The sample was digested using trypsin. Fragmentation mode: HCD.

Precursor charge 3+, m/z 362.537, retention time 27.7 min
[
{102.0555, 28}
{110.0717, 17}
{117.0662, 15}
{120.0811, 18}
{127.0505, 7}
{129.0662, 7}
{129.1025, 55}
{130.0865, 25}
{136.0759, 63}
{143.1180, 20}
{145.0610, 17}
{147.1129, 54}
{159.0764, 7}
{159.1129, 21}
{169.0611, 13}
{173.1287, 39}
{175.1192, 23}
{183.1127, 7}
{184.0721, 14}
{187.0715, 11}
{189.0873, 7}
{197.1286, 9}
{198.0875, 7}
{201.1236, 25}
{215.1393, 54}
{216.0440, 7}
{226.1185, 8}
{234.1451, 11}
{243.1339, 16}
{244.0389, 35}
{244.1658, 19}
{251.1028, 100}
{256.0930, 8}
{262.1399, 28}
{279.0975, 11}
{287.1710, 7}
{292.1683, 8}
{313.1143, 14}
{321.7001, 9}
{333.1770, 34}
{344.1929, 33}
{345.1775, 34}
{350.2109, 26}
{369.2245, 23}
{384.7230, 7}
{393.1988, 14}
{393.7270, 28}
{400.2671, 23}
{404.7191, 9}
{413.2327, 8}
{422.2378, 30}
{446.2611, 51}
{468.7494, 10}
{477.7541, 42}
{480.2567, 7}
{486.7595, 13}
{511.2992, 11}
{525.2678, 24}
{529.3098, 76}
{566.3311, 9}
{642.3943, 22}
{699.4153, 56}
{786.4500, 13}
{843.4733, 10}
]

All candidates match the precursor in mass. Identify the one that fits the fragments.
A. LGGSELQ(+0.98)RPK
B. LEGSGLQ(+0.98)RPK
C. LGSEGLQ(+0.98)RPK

B, i.e. LEGSGLQ(+0.98)RPK. The matched b and y ions number 7 for A, 14 for B and 9 for C.

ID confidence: secure, 99%
Matched peaks: 147.1129 y1+ | 244.1658 y2+ | 400.2671 y3+ | 529.3098 y4+ | 642.3943 y5+ | 321.7001 y5++ | 699.4153 y6+ | 350.2109 y6++ | 786.4500 y7+ | 393.7270 y7++ | 843.4733 y8+ | 422.2378 y8++ | 486.7595 y9++ | 243.1339 b2+ | 129.1025 y1-H2O+ | 130.0865 y1-NH3+ | 511.2992 y4-H2O+ | 384.7230 y7-H2O++ | 413.2327 y8-H2O++ | 477.7541 y9-H2O++ | 215.1393 a2+ | 102.0555 imm. E